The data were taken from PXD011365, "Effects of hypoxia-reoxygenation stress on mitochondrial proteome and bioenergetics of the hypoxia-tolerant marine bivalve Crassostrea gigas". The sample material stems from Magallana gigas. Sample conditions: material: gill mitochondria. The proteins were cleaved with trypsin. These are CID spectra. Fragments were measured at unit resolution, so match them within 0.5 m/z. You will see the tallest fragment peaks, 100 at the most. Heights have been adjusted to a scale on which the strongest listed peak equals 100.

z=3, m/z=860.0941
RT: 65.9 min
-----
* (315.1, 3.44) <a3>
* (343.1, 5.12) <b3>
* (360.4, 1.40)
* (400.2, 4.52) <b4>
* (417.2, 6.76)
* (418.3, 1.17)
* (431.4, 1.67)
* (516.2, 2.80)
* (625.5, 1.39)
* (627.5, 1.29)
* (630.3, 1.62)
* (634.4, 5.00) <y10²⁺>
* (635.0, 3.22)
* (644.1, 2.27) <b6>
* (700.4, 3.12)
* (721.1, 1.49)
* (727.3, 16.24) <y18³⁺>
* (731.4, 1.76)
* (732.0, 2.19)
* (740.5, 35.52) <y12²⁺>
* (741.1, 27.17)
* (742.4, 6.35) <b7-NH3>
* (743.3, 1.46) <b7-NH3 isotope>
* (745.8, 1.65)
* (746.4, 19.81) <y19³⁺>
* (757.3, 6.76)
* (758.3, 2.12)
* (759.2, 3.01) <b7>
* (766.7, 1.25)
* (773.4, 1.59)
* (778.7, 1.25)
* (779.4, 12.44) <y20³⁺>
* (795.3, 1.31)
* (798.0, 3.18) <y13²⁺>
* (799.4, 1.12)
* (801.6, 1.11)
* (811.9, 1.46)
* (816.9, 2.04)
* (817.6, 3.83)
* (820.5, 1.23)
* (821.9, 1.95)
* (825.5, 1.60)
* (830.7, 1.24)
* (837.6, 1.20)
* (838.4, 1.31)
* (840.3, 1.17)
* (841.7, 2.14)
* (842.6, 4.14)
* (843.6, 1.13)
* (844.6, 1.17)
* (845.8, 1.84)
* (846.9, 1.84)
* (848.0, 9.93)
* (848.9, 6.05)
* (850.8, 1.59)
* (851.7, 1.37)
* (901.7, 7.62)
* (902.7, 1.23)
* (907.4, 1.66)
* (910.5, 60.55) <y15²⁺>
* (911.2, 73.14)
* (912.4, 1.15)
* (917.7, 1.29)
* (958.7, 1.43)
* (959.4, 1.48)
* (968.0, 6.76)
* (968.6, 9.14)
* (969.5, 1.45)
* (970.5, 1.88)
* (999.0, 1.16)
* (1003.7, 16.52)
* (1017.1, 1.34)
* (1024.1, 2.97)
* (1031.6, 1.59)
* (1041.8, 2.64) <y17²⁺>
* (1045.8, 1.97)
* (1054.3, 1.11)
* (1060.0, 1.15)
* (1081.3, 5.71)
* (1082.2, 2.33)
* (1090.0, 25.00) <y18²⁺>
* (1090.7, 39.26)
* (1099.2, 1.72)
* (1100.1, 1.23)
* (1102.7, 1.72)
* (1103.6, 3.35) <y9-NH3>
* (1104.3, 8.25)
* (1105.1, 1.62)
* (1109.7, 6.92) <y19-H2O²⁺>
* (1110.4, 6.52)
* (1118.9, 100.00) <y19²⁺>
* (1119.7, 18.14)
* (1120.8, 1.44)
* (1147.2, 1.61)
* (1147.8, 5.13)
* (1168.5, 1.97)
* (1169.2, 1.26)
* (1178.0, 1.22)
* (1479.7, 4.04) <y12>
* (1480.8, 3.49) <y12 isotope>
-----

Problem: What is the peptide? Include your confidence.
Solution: (ac)-SNVGPFDPQDPDFQYLAVDRKK (near certain, 99%)